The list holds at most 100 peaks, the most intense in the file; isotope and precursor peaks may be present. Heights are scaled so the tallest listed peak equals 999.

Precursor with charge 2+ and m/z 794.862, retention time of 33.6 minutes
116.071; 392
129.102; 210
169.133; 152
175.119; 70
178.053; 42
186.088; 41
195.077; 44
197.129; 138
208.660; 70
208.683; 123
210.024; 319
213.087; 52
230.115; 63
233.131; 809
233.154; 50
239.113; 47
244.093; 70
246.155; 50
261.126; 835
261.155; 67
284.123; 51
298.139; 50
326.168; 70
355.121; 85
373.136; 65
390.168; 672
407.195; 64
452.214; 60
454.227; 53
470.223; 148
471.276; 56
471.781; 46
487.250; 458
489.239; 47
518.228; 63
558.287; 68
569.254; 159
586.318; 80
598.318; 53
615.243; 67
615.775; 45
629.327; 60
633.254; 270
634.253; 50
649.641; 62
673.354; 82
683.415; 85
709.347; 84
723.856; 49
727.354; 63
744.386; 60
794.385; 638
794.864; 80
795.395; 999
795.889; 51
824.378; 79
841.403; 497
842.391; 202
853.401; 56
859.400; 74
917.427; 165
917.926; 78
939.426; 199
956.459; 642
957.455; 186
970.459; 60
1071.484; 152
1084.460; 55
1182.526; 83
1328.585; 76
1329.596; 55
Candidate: M(ox)LEQDPDASVKENP
Assignment confidence: 0.99
Modifications: oxidation on M1 | Molecular formula: C65H105N17O27S | Protein: Condensation domain-containing protein involved in non-ribosomal peptide synthesis (RAM_31960, A0A9R0UBM4) | Organism: Amycolatopsis mediterranei | Residues whose order the peaks leave open: M1-L2
Fragment ions: b2 = 261.126 | a2 = 233.131 | b3 = 390.168 | y9 = 956.459 | y8-18 = 841.403 | y4 = 487.250 | y1 = 116.071 | b5 = 633.254 | y8-17 = 842.391 | y9-17 = 939.426 | y9 iso1 = 957.455 | b5-64 = 569.254 | y10 = 1071.484 | y4-17 = 470.223 | b2-64 = 197.129 | internal EQD-18 = 355.121 | y11-17 = 1182.526 | y6 = 673.354 | p^2 = 794.864 | y5 = 586.318 | y12 = 1328.585 | y8 = 859.400 | b3-64 = 326.168 | internal QD = 244.093 | b5-18 = 615.243 | internal EQD = 373.136 | y2 = 230.115 | b4 = 518.228 | y7-17 = 727.354 | y7 = 744.386 | b10-18 = 1084.460 | y12 iso1 = 1329.596 | internal PDASVK = 598.318 | b4-64 = 454.227 | y2-17 = 213.087 | internal PDA = 284.123 | b5 iso1 = 634.253 | b11^2 = 615.775

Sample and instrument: Material from Amycolatopsis mediterranei S699 was analysed. Cells lysed in SDS/DTT buffer with heat-freeze cycles and bead beating, acetone/TCA precipitation, trypsin digestion (in-solution or in-gel), nanoLC C18 reversed-phase with data-dependent MS/MS on an Orbitrap. Sample details: material: cells. The proteins had been digested by trypsin. Spectra were acquired on Q Exactive.